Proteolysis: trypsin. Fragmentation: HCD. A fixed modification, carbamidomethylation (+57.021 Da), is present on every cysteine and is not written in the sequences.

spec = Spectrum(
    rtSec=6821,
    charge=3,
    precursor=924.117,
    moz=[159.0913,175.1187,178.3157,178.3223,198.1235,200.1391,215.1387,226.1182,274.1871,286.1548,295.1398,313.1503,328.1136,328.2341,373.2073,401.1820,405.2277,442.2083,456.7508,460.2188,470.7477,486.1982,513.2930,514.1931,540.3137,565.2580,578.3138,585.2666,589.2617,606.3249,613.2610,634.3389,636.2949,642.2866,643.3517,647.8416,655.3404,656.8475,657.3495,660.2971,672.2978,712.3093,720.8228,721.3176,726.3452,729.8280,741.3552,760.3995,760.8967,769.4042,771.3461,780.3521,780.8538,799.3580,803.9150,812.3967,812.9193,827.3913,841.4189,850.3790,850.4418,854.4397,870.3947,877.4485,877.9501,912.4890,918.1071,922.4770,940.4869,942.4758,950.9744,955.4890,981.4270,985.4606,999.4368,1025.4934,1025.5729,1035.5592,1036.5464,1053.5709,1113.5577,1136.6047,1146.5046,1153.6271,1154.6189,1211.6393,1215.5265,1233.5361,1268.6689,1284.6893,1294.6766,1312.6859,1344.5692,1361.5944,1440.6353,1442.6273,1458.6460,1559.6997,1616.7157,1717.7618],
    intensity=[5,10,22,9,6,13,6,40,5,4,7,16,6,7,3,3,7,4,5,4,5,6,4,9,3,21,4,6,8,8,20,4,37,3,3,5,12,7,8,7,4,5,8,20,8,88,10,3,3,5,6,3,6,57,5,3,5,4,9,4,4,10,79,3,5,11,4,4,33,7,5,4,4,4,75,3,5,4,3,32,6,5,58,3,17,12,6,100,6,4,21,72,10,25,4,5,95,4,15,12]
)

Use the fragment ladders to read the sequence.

At charge 3+, a precursor m/z of 924.117 gives a neutral mass of 2769.329 Da.

The y-ion series, read from the C-terminus, with a start of 19.018 (water plus a proton):
y1 175.1187: +156.1009 = R
y2 274.1871: +99.0684 = V
y3 405.2277: +131.0406 = M
y4 565.2580: +160.0303 = C(+57.02)
y5 636.2949: +71.0369 = A
y6 799.3580: +163.0631 = Y
y7 870.3947: +71.0367 = A
y8 999.4368: +129.0421 = E
y9 1146.5046: +147.0678 = F
y10 1233.5361: +87.0315 = S
y11 1361.5944: +128.0583 = Q
y12 1458.6460: +97.0516 = P
y13 1559.6997: +101.0537 = T
y14 1616.7157: +57.0160 = G
y15 1717.7618: +101.0461 = T
Remaining mass between the last y ion and MH+: 1052.57 = an unassigned stretch

b-ion ladder, read starting at the N-terminus, from a single proton (1.007):
b2 200.1391: +199.1318 = maybe A + K; order not shown
b3 328.2341: +128.0950 = K
b5 540.3137: +212.0796 = maybe D + P; order not shown
b6 655.3404: +115.0267 = D
b7 841.4189: +186.0785 = W
b8 940.4869: +99.0680 = V
b9 1053.5709: +113.0840 = L/I
b10 1154.6189: +101.0480 = T
b11 1211.6393: +57.0204 = G
b12 1312.6859: +101.0466 = T

Putting the steps together: {199.1318}K{212.0796}DWVLTGTPQSFEAYACMVR. This is not a full sequence. I and L are not distinguished.

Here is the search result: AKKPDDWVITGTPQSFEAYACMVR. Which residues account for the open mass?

199.1318: AK, 199.132 by calculation
212.0796: PD, 212.080 by calculation
The whole peptide comes to 2769.325 Da, against 2769.329 measured.

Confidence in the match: 99%
Labelled peaks:
1233.5361 y10
1458.6460 y12
729.8280 y12^2
870.3947 y7
999.4368 y8
1312.6859 b12
1146.5046 y9
799.3580 y6
226.1182 PQ internal
636.2949 y5
940.4869 b8
1053.5709 b9
1361.5944 y11
565.2580 y4
1294.6766 b12-H2O
613.2610 PDDWV internal
721.3176 y12-NH3^2
1154.6189 b10
313.1503 PQS internal
1616.7157 y14
200.1391 b2
1211.6393 b11
1717.7618 y15
655.3404 b6
912.4890 a8
175.1187 y1
1344.5692 y11-NH3
841.4189 b7
514.1931 PDDW internal
657.3495 b12^2+i
726.3452 PDDWVI internal
606.3249 b11^2
720.8228 y12-H2O^2
589.2617 PQSFE internal
295.1398 PQS-H2O internal
656.8475 b12^2
660.2971 PQSFEA internal
328.2341 b3
405.2277 y3
198.1235 PQ-CO internal
328.1136 PDD internal
780.8538 y13^2+i
1215.5265 y10-H2O
215.1387 IT internal
771.3461 y13-H2O^2
647.8416 b12-H2O^2
1025.5729 a9
1136.6047 b10-H2O
769.4042 b14^2
812.9193 b15^2
877.9501 b16-H2O^2+i
950.9744 b17^2
274.1871 y2
159.0913 Imm-W
803.9150 b15-H2O^2
470.7477 b8^2
1440.6353 y12-H2O
1284.6893 a12
460.2188 PQSF internal
1559.6997 y13
672.2978 y11-H2O^2
922.4770 b8-H2O
286.1548 WV internal
850.3790 y15-H2O^2
981.4270 y8-H2O
918.1071 prec-H2O^3
1035.5592 b9-H2O
540.3137 b5
1036.5464 b9-NH3
780.3521 y13^2
760.8967 b14-NH3^2
760.3995 b14-H2O^2
373.2073 ITGT internal
401.1820 DWV internal
877.4485 b16-H2O^2